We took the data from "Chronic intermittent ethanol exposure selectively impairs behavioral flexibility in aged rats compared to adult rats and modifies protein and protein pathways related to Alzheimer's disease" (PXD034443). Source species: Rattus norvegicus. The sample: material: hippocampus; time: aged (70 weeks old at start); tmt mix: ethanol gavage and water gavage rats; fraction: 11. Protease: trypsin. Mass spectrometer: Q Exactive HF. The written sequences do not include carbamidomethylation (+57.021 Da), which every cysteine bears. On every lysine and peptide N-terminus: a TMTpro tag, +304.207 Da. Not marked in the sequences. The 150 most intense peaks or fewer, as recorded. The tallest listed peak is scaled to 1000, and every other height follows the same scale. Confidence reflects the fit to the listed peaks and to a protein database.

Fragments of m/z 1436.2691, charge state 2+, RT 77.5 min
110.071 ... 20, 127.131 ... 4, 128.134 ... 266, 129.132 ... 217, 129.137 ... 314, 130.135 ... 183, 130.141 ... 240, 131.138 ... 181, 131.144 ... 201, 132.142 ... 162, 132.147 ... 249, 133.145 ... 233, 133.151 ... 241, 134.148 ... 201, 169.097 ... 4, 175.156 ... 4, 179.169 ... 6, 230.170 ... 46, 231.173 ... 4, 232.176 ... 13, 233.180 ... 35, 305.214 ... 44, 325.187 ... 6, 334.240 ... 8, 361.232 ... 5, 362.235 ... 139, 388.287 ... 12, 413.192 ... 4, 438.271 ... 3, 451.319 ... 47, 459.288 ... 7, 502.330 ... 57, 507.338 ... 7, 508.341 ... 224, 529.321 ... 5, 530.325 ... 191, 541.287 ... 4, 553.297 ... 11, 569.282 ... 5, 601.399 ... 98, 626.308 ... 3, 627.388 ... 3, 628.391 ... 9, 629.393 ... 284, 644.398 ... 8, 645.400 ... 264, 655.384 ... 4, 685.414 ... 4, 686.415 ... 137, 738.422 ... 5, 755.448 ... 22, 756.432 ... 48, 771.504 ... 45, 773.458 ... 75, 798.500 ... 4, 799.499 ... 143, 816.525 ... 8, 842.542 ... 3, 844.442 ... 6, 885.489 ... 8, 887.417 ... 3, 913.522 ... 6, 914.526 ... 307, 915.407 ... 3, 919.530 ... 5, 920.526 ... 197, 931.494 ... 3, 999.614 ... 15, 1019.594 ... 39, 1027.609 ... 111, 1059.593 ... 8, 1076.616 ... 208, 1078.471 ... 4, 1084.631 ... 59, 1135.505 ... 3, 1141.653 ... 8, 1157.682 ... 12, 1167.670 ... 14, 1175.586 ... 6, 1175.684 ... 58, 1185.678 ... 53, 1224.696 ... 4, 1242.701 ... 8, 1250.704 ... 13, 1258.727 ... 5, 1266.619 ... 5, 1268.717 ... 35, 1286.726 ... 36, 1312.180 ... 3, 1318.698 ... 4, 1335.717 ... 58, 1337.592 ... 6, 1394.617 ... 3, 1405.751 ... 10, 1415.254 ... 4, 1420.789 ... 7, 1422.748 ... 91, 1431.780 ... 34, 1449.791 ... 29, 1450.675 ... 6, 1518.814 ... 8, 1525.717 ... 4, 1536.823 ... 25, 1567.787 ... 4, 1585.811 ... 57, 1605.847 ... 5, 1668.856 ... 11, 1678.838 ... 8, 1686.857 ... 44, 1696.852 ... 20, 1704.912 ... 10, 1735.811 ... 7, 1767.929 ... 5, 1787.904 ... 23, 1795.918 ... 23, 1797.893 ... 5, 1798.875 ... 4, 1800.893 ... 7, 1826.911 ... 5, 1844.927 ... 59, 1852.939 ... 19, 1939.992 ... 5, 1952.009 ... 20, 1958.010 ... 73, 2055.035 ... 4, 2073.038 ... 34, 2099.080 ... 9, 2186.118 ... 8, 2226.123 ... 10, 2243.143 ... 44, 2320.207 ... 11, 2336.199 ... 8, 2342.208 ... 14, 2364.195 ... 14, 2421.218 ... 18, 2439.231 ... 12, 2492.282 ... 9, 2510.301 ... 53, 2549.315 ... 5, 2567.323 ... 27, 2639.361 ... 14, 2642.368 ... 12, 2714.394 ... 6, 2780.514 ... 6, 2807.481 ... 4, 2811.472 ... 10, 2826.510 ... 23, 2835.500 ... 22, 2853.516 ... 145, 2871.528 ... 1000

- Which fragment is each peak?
  451.32 y1+ +K, 508.34 y2+ +G, 645.40 y3+ +H, 773.46 y4+ +Q, 920.53 y5+ +F, 1019.59 y6+ +V, 1076.62 y7+ +G, 1175.68 y8+ +V, 1335.72 y9+ +C, 1422.75 y10+ +S, 1585.81 y11+ +Y, 1686.86 y12+ +T, 1787.90 y13+ +T, 1844.93 y14+ +G, 1958.01 y15+ +L, 2073.04 y16+ +D, 2186.12 y17+ +I, 2243.14 y18+ +G, 2342.21 y19+ +V, 2510.30 y21+ +PA, 362.24 b1+ +G, 459.29 b2+ +P, 530.33 b3+ +A, 629.39 b4+ +V, 686.42 b5+ +G, 799.50 b6+ +I, 914.53 b7+ +D, 1027.61 b8+ +L, 1084.63 b9+ +G, 1185.68 b10+ +T, 1286.73 b11+ +T, 1449.79 b12+ +Y, 1536.82 b13+ +S, 1696.85 b14+ +C, 1795.92 b15+ +V, 1852.94 b16+ +G, 1952.01 b17+ +V, 2099.08 b18+ +F, 2364.20 b20+ +QH, 2421.22 b21+ +G, 627.39 y3-H2O+, 755.45 y4-H2O+, 756.43 y4-NH3+, 1059.59 y7-NH3+, 1318.70 y9-NH3+, 1567.79 y11-H2O+, 1668.86 y12-H2O+, 1826.91 y14-H2O+, 1939.99 y15-H2O+, 2055.04 y16-H2O+, 2226.12 y18-NH3+, 2492.28 y21-H2O+, 1167.67 b10-H2O+, 1268.72 b11-H2O+, 1431.78 b12-H2O+, 1518.81 b13-H2O+, 1678.84 b14-H2O+, 334.24 a1+, 502.33 a3+, 601.40 a4+, 771.50 a6+, 999.61 a8+, 1157.68 a10+, 1258.73 a11+, 1767.93 a15+, 2336.20 a20+, 2871.53 precursor+, 169.10 internal-PA, 325.19 internal-PAVG, 413.19 internal-FQH, 438.27 internal-PAVGI, 553.30 internal-PAVGID, 110.07 Imm-H, 305.21 whole tag, 127.13 tag reporter, 128.13 tag reporter, 129.13 tag reporter, 129.14 tag reporter, 130.14 tag reporter, 130.14 tag reporter, 131.14 tag reporter, 131.14 tag reporter, 132.14 tag reporter, 132.15 tag reporter, 133.15 tag reporter, 133.15 tag reporter, 134.15 tag reporter

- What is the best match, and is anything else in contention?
  GPAVGIDLGTTYSCVGVFQHGK (almost certain)

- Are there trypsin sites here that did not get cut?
  None.